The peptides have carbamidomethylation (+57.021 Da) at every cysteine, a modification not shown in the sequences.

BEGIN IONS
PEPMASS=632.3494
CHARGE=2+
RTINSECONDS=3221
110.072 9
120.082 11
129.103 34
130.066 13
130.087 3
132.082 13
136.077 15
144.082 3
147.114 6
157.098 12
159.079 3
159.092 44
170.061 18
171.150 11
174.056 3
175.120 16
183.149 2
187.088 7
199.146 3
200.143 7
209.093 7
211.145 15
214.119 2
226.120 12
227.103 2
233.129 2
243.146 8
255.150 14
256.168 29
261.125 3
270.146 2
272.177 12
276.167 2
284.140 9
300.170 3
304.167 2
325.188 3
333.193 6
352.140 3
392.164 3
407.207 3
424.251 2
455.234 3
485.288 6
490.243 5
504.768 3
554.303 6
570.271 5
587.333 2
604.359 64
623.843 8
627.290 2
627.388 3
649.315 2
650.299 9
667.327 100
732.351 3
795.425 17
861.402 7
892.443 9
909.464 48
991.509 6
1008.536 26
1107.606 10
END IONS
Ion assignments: 129.103 a1, 136.077 imm(Y), 157.098 b1, 171.150 VV-CO internal, 175.120 y1, 199.146 VV internal, 214.119 VN internal, 233.129 PY-CO internal, 243.146 NK internal, 256.168 b2, 261.125 PY internal, 276.167 y2, 392.164 PYM internal, 407.207 y3, 455.234 y7^2, 504.768 y8^2, 554.303 y9^2, 570.271 y4, 623.843 precursor-NH3^2, 649.315 y5-H2O, 650.299 y5-NH3, 667.327 y5, 795.425 y6, 892.443 y7-NH3, 909.464 y7, 991.509 y8-NH3, 1008.536 y8, 1107.606 y9
Ranking:
#1 [Carbamyl]-IVVNKPYMTR (prob. 99%)
Modified residues: carbamylation on the N-terminus
Molecular formula: C56H94N16O15S
Calculated monoisotopic mass: 1262.6805 Da
Bonds covered: 9 of 9
Protein: Transmembrane protease serine 11B (TMPRSS11B, Q86T26)
Measured neutral mass: 1262.684 Da
Stretches of unproven order: none

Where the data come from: In terms of species, the sample is from Homo sapiens. These are HCD spectra.